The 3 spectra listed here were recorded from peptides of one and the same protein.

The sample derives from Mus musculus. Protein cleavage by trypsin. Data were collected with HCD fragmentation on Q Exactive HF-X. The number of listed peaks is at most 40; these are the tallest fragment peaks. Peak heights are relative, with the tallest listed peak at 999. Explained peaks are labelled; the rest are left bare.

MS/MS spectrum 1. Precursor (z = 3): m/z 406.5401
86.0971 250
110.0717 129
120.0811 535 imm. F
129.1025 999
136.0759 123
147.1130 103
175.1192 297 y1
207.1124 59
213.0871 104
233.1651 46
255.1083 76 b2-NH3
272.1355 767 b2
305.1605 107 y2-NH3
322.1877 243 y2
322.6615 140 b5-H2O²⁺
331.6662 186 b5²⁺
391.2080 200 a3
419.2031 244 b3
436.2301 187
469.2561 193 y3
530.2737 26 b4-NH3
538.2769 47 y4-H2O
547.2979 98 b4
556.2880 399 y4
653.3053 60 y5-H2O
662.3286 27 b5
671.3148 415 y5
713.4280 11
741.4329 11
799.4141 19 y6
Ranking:
1. RDFKDSFFR (confidence 0.99)

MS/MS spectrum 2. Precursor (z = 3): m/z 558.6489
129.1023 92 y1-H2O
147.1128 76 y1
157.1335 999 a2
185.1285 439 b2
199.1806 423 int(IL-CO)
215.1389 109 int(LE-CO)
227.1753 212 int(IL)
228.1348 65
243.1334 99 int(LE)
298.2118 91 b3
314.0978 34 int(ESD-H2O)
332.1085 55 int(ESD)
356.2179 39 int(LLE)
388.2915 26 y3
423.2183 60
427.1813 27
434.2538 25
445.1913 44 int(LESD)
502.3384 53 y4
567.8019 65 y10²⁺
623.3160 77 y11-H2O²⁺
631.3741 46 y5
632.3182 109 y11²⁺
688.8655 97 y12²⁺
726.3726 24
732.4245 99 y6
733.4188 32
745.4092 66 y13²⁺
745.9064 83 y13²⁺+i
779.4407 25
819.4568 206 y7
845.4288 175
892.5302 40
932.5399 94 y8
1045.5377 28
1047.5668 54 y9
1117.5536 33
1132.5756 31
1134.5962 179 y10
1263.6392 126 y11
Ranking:
1. AILLESDLSTENKLK (confidence 0.99)
Probable second peptide in the scan: ALINMSSLPAQDKMR (3+), giving 434.2538 y3, 845.4288 y7, 1045.5377 y9, 1132.5756 y10

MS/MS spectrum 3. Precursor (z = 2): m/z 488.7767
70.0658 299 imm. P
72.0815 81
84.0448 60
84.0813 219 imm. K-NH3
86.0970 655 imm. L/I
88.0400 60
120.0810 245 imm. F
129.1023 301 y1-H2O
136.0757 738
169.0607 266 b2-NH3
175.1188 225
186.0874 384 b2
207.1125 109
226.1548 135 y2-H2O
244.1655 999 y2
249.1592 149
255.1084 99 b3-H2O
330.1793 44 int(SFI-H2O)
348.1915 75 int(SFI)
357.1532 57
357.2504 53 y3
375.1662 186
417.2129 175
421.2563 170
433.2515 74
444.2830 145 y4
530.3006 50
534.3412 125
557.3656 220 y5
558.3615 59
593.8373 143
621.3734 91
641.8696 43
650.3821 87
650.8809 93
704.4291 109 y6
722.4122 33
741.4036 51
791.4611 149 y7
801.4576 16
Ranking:
1. ANSFISIPK (confidence 0.99)
Probable second peptide in the scan: YLRPPNTSLFVR (3+), giving 175.1188 y1, 421.2563 y3, 534.3412 y4, 621.3734 y5, 741.4036 b6

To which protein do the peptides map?
Ankyrin repeat domain-containing protein 11 (Ankrd11, E9Q4F7).